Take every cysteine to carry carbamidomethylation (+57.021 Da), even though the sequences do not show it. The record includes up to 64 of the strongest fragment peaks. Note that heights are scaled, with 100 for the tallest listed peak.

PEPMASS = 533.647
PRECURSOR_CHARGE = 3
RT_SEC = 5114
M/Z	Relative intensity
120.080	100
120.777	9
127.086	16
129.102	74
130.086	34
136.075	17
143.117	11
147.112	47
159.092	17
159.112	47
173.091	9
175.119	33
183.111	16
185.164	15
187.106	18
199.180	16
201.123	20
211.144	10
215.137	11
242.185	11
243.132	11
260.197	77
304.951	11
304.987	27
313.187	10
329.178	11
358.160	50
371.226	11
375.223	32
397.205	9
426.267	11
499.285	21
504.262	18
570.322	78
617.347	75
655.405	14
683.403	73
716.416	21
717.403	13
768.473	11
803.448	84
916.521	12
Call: KELGAALLSVLEDLK [99%]
Mods: none
Chemical formula: C72H127N17O23
From protein: RNA-binding protein 44 (Rbm44, Q3V089)
Residues: 609-623
Neutral mass: 1597.919 Da
Order not shown by the fragments: K1-L3, G4-A5
Peak assignments: 803.448 -> y7; 570.322 -> b6; 260.197 -> y2; 617.347 -> y5; 129.102 -> y1-H2O; 683.403 -> b7; 358.160 -> internal-LED; 159.112 -> internal-SV-CO; 147.112 -> y1; 130.086 -> y1-NH3; 375.223 -> y3; 716.416 -> y6; 499.285 -> b5; 201.123 -> internal-LS; 187.106 -> internal-SV; 504.262 -> y4; 183.111 -> internal-LS-H2O; 916.521 -> y8; 215.137 -> internal-EL-CO; 243.132 -> internal-EL; 242.185 -> y2-H2O; 371.226 -> b3; 313.187 -> internal-LGAA

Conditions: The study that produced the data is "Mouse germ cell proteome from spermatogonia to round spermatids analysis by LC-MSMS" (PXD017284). The specimen is from Mus musculus. Experimental condition: material: male germ cells; fraction: fraction 4. Digestion of the proteins employed trypsin. The measurements used Q Exactive HF as the mass spectrometer and HCD for fragmentation.